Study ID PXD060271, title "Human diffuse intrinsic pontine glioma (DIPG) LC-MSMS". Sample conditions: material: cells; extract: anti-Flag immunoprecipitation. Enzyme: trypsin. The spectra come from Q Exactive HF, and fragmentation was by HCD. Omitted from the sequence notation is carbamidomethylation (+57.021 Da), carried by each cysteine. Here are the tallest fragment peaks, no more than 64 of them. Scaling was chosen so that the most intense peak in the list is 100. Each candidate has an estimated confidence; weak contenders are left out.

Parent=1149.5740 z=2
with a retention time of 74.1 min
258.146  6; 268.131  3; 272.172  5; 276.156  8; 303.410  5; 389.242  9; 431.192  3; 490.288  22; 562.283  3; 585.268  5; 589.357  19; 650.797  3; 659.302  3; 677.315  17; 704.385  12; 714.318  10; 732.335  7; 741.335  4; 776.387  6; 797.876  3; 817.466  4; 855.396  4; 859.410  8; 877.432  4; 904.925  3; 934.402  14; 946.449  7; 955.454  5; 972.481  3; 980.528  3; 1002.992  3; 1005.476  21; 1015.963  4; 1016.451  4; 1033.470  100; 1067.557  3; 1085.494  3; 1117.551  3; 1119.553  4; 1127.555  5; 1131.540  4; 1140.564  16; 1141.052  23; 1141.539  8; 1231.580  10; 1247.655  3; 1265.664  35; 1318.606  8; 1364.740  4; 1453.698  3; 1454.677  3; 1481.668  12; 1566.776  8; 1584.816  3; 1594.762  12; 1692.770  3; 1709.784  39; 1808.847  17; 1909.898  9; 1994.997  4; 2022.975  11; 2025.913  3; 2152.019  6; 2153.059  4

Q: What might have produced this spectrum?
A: RQNGEEGYVPTSYIDVTLEK
Conf.: firm, 99%
Lower-ranked matches: none

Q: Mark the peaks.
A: 276.156 (y2 +EK); 389.242 (y3 +L); 490.288 (y4 +T); 589.357 (y5 +V); 704.385 (y6 +D); 817.466 (y7 +I); 980.528 (y8 +Y); 1067.557 (y9 +S); 1265.664 (y11 +PT); 1364.740 (y12 +V); 1584.816 (y14 +GY); 585.268 (b5); 714.318 (b6 +E); 934.402 (b8 +GY); 1033.470 (b9 +V); 1231.580 (b11 +PT); 1318.606 (b12 +S); 1481.668 (b13 +Y); 741.335 (b13²⁺); 1594.762 (b14 +I); 797.876 (b14²⁺); 1709.784 (b15 +D); 855.396 (b15²⁺); 1808.847 (b16 +V); 904.925 (b16²⁺); 1909.898 (b17 +T); 955.454 (b17²⁺); 2022.975 (b18 +L); 2152.019 (b19 +E); 258.146 (y2-H2O); 1247.655 (y11-H2O); 1016.451 (b9-NH3); 650.797 (b12-H2O²⁺); 732.335 (b13-H2O²⁺); 1692.770 (b15-NH3); 946.449 (b17-H2O²⁺); 1002.992 (b18-H2O²⁺); 1005.476 (a9); 1994.997 (a18); 1140.564 (prec-H2O²⁺); 1141.052 (prec-NH3²⁺); 677.315 (PTSYID internal)